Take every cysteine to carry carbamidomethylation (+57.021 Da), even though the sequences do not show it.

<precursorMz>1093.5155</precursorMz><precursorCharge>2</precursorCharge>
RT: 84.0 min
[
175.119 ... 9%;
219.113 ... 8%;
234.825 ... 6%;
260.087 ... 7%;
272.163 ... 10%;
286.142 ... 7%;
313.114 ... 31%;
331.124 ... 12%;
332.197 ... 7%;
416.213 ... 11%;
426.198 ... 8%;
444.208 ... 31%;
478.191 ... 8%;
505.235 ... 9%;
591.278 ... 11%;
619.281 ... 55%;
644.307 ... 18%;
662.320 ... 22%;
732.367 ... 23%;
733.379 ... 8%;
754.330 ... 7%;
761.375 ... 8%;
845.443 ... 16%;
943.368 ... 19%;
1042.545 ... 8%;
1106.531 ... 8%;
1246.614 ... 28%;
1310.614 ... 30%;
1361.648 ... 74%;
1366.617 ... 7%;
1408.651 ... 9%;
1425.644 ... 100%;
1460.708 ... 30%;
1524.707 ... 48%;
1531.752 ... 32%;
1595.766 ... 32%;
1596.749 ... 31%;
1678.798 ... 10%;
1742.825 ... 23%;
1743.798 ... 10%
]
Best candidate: GDSALFAVN[+0.9840]GFNM[+15.9949]LINGGSER
Certainty: 99%
Modifications: deamidation on N9 and oxidation on M13
Formula: C93H144N26O33S
Mass error: +2.5 ppm
Bonds covered: 13 of 20
Marked peaks: 1425.64 = y13; 1361.65 = y13-CH4SO; 619.28 = y6; 1524.71 = y14; 1595.77 = y15; 1531.75 = y15-CH4SO; 444.21 = b5; 313.11 = b4-H2O; 1310.61 = y12; 1460.71 = y14-CH4SO; 1246.61 = y12-CH4SO; 1742.83 = y16; 732.37 = y7; 662.32 = b7; 644.31 = b7-H2O; 845.44 = y8; 331.12 = b4; 416.21 = a5; 591.28 = b6; 175.12 = y1; 505.24 = y5; 219.11 = FA internal; 426.20 = b5-H2O; 761.38 = b8; 1106.53 = y10; 332.20 = ALF internal; 260.09 = b3

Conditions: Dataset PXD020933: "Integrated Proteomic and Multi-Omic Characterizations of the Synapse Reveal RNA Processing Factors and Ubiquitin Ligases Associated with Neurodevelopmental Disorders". The study covers Homo sapiens and Mus musculus. Experimental condition: strain: hiPSC-derived induced neurons; material: induced neurons; time: 3 weeks; extract: postsynaptic density fraction. Digestion of the proteins employed trypsin. These are HCD spectra acquired on Q Exactive.